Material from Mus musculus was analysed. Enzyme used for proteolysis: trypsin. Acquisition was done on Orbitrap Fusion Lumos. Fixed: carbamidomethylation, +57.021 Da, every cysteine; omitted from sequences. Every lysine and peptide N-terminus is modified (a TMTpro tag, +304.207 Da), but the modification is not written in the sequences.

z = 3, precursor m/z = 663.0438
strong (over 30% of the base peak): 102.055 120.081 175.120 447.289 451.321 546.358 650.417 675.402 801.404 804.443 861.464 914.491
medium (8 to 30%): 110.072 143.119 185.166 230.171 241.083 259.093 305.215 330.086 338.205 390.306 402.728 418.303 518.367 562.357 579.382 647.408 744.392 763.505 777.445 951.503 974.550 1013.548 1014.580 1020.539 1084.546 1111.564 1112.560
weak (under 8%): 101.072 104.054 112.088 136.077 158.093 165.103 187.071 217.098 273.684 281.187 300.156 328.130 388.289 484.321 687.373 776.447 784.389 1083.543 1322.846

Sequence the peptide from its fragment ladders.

A precursor at m/z 663.0438 with charge 3+ means a neutral mass of 1986.110 Da.

We read the y series from the C-terminus, starting from water plus a proton (19.018):
y1 451.321: +432.303 = K(+304.21)
y2 579.382: +128.061 = Q
y3 650.417: +71.035 = A
y4 763.505: +113.088 = L/I
The gap from the last y ion to the whole peptide (MH+) is 1223.61, which corresponds to a gap that this step does not resolve

b ions: N-terminus first, starting mass one proton (1.007):
b1 418.303: +417.296 = L/I with the terminal +304.21
b2 546.358: +128.055 = Q
b3 675.402: +129.044 = E
b4 804.443: +129.041 = E
b5 951.503: +147.060 = F

b 951.503 plus y 763.505 differs from the neutral mass plus two protons by 273.12 = a gap, perhaps C(+57.02) + L/I, or S + W

Result: LQEEF{273.12}LAQK, incomplete where a mass is shown. Read L as L or I.

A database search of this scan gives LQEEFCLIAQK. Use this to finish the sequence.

The gap of 273.12 is C[Carbamidomethyl]L, calculated 273.115.
Total: 1986.111 Da calculated, 1986.110 Da from the precursor.

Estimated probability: 0.90
Annotation:
451.321: y1+
579.382: y2+
650.417: y3+
763.505: y4+
418.303: b1+
546.358: b2+
675.402: b3+
804.443: b4+
951.503: b5+
562.357: y2-NH3+
390.306: a1+
518.367: a2+
647.408: a3+
776.447: a4+
241.083: internal-EE-H2O
259.093: internal-EE
101.072: imm(Q)
102.055: imm(E)
120.081: imm(F)
305.215: intact tag